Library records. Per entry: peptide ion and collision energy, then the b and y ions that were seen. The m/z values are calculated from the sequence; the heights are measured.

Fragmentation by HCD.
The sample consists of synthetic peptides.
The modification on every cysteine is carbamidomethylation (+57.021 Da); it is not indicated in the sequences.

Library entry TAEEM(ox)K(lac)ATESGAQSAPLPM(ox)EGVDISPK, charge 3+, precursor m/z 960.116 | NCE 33
147.113(0.350) [y1]; 173.092(0.279) [b2]
244.166(0.647) [y2]; 302.135(0.086) [b3]
331.198(0.235) [y3]; 431.177(0.106) [b4]
444.282(0.190) [y4]; 544.768(1.000) [y10++]
612.258(0.107) [b11++]; 685.355(0.096) [y13++]
715.398(0.213) [y7]; 778.329(0.157) [b6]
844.441(0.169) [y8]; 849.366(0.243) [b7]
950.414(0.108) [b8]; 1088.529(0.776) [y10]
1160.520(0.110) [b22++]; 1298.666(0.867) [y12]

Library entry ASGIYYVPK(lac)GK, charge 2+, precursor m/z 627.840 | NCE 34
147.113(0.134) [y1]; 159.076(0.043) [b2]
204.134(0.038) [y2]; 216.098(0.081) [b3]
329.182(0.112) [b4]; 404.250(0.075) [y3]
492.245(0.013) [b5]; 501.303(1.000) [y4]
600.372(0.181) [y5]; 655.309(0.011) [b6]
763.435(0.145) [y6]; 926.498(0.222) [y7]
1096.604(0.013) [y9]

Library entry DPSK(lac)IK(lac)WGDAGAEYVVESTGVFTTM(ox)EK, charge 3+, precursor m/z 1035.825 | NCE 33
147.113(0.067) [y1]; 212.099(0.009) [y3++]
213.087(0.041) [b2]; 276.155(0.100) [y2]
300.119(0.052) [b3]; 423.191(0.282) [y3]
500.235(0.403) [b4]; 524.238(0.363) [y4]
528.772(0.018) [b8++]; 586.285(0.078) [b9++]
613.319(0.734) [b5]; 621.804(0.109) [b10++]
625.286(0.467) [y5]; 650.314(0.565) [b11++]
685.833(0.323) [b12++]; 750.354(0.210) [b13++]
772.355(0.665) [y6]; 813.435(1.000) [b6]
831.886(0.104) [b14++]; 871.423(0.214) [y7]
881.420(0.052) [b15++]; 928.444(0.676) [y8]
999.515(0.663) [b7]; 1029.492(0.341) [y9]
1056.536(0.168) [b8]; 1116.524(0.528) [y10]
1171.563(0.222) [b9]; 1242.600(0.334) [b10]
1245.567(0.433) [y11]; 1299.622(0.263) [b11]
1344.635(0.474) [y12]; 1370.659(0.235) [b12]
1443.704(0.133) [y13]; 1499.701(0.515) [b13]
1606.767(0.039) [y14]; 1662.765(0.099) [b14]
1761.833(0.029) [b15]

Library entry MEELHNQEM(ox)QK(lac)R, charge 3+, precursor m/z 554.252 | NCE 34
175.119(0.708) [y1]; 252.150(0.038) [y3++]
261.090(0.536) [b2]; 325.668(0.030) [y4++]
375.235(0.242) [y2]; 377.663(0.052) [b6++]
390.133(0.140) [b3]; 441.692(0.037) [b7++]
503.294(0.431) [y3]; 579.770(1.000) [y8++]
636.312(0.248) [y9++]; 650.329(0.388) [y4]
700.833(0.273) [y10++]; 754.319(0.095) [b6]
765.354(0.664) [y11++]; 779.372(0.323) [y5]
882.377(0.066) [b7]; 907.430(0.190) [y6]
1011.420(0.039) [b8]; 1021.473(0.742) [y7]
1158.532(0.091) [y8]